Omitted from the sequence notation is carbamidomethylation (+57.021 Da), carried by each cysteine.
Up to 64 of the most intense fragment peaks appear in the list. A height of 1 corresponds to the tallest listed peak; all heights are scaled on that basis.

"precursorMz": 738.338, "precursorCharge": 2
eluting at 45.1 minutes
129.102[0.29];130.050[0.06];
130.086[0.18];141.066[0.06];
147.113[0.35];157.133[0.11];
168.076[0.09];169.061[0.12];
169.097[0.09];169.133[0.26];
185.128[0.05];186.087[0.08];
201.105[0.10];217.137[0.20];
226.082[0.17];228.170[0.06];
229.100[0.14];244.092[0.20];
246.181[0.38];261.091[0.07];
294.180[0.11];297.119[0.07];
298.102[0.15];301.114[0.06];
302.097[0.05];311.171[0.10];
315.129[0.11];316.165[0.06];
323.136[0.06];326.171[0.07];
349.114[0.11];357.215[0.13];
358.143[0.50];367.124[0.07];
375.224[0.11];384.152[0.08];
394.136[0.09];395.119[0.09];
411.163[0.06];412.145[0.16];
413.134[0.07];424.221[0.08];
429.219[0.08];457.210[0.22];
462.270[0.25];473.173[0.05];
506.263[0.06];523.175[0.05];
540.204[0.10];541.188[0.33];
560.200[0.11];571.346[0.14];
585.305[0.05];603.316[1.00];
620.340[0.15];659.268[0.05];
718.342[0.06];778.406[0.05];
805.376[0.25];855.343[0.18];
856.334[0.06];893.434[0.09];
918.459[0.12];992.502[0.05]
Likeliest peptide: QGENEISDPMEVK
Chance of being right: 99%
Other possibilities: none
PTMs: none; Theoretical neutral mass: 1474.6610 Da; Explained intensity: 68%; Bond coverage: 10 of 12; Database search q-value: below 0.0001; Protein: Outer membrane protein assembly factor BamC (nlpB, B4EY77); Protein positions: 184-196; Measured neutral mass: 1474.661 Da
Interpreted peaks:
603.32,y5
358.14,int. PME
246.18,y2
147.11,y1
541.19,b5-17
129.10,y1-18
805.38,y7
457.21,int. PMEV
244.09,int. EN
855.34,b8-18
130.09,y1-17
226.08,int. EN-18
412.15,b4-17
298.10,b3-17
229.10,int. PM
357.22,y3-18
169.06,b2-17
918.46,y8
375.22,y3
315.13,b3
201.11,int. PM-28
540.20,b5-18
168.08,b2-18
186.09,b2
297.12,b3-18
261.09,int. ME
856.33,b8-17
718.34,y6
301.11,int. GEN
228.17,y2-18
506.26,y4
411.16,b4-18
585.31,y5-18
473.17,int. DPME

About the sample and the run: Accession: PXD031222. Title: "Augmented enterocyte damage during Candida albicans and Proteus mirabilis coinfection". Organisms in this study: Candida albicans and Proteus mirabilis HI4320. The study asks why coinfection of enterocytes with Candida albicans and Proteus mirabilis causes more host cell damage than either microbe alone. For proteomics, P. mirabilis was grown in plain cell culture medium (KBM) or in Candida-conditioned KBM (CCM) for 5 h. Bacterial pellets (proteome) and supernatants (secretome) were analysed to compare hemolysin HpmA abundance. Experimental condition: strain: HI4320; medium: KBM cell culture medium; treatment: none (unconditioned medium); time: 5 h. The digestion used trypsin. Instrument for these spectra: Q Exactive HF.